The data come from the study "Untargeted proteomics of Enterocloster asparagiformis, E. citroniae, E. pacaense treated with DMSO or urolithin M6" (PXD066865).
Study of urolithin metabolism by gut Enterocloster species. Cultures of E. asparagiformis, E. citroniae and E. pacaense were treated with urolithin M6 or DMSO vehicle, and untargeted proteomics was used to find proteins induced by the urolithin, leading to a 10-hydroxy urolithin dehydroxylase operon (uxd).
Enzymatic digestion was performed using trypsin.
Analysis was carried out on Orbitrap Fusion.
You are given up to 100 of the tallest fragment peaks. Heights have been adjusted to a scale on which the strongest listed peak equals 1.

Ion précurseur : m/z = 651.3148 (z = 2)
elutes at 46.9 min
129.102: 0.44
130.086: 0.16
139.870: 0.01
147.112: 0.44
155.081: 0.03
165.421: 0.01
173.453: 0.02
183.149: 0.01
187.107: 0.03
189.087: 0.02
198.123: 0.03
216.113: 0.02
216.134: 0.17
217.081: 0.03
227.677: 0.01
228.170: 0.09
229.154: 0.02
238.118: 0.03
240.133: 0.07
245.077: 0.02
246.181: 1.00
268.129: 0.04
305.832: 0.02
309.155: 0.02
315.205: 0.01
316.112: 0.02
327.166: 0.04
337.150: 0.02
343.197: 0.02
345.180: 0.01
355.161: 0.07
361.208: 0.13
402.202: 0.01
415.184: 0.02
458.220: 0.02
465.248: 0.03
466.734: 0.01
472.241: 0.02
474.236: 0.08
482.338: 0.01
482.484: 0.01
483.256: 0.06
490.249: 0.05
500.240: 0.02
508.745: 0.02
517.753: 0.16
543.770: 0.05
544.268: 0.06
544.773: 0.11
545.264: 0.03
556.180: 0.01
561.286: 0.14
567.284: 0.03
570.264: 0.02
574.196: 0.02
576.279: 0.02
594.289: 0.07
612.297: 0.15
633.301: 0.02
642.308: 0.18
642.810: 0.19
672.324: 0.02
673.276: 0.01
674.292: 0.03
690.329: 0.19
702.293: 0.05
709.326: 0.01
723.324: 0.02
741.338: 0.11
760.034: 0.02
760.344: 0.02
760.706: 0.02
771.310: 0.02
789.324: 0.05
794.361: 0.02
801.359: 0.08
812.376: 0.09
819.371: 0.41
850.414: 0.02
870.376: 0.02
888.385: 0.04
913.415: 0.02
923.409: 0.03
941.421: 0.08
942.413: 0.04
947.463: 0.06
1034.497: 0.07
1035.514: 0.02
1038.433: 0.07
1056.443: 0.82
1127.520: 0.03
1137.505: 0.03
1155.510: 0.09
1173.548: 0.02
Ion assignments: {"y1": 147.112, "y2": 246.181, "y3": 361.208, "y4": 490.249, "y5": 561.286, "y6": 690.329, "y7": 819.371, "y8": 947.463, "y8^2": 474.236, "y9": 1034.497, "y9^2": 517.753, "y10^2": 567.284, "b3": 268.129, "b4": 355.161, "b5": 483.256, "b6": 612.297, "b7": 741.338, "b8": 812.376, "b9": 941.421, "b10": 1056.443, "b11": 1155.510, "y1-H2O": 129.102, "y1-NH3": 130.086, "y2-H2O": 228.170, "y2-NH3": 229.154, "y3-H2O": 343.197, "y4-H2O": 472.241, "y6-H2O": 672.324, "y7-H2O": 801.359, "y9-H2O^2": 508.745, "b4-H2O": 337.150, "b5-H2O": 465.248, "b6-H2O": 594.289, "b7-H2O": 723.324, "b8-H2O": 794.361, "b9-H2O": 923.409, "b10-H2O": 1038.433, "b11-H2O": 1137.505, "a3": 240.133, "a4": 327.166, "a11": 1127.520, "precursor-H2O^2": 642.308, "int VS": 187.107, "int SK-H2O": 198.123, "int SK": 216.134, "int ED-CO": 217.081, "int ED": 245.077, "int VSK": 315.205, "int AED": 316.112, "int AEDV": 415.184, "int KEEA": 458.220, "precursor-H2O^2 M+1": 642.810}
Assignment: (pyro)-QGVSKEEAEDVK - near certain, 99%
Mods: cyclisation to pyroglutamate on the N-terminus
Monoisotopic mass: 1300.6147 Da
Matched intensity: 86%
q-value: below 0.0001
Observed mass: 1300.615 Da